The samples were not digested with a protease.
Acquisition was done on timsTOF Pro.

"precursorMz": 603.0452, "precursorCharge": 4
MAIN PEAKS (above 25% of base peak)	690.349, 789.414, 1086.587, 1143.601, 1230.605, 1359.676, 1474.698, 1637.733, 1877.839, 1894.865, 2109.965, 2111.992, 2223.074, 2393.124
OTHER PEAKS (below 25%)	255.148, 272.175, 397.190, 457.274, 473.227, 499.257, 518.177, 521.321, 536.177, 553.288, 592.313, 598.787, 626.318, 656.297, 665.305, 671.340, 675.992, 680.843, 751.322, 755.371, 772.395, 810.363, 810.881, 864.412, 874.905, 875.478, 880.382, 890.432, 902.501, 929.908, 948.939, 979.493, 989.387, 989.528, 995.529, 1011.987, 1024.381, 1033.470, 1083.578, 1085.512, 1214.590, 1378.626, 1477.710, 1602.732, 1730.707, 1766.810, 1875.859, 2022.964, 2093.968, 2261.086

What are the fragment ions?
397.190: y3
553.288: y4
690.349: y5
789.414: y6
902.501: y7
989.528: y8
1086.587: y9
1143.601: y10
1359.676: y12
1474.698: y13
1766.810: y15
1894.865: y16
2022.964: y17
1011.987: y17^2
2109.965: y18
2223.074: y19
772.395: b6
810.881: b14^2
671.340: y12-H2O^2
874.905: y15-H2O^2
1877.839: y16-NH3
626.318: b5-NH3
755.371: b6-NH3
1033.470: b8-NH3
1602.732: b14-H2O
272.175: a2
598.787: parent-NH3^4
457.274: int(ISKQ)

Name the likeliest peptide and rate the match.
1. WISKQEYDESGPSIVHRKCF (confidence 0.99)

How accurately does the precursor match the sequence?
Theory gives m/z 603.0469; the error is then -2.7 ppm.

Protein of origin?
Actin, cytoplasmic 2 (Actg1, P63260), residues 356 to 375 (other genes whose proteins hold it: 1).

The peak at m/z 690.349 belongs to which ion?
Ion: y5. m/z: 690.349. Corresponds to the last 5 residues (HRKCF), charge 1+.

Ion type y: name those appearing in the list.
y3, y4, y5, y6, y7, y8, y9, y10, y12, y13, y15, y16, y17, y18 and y19.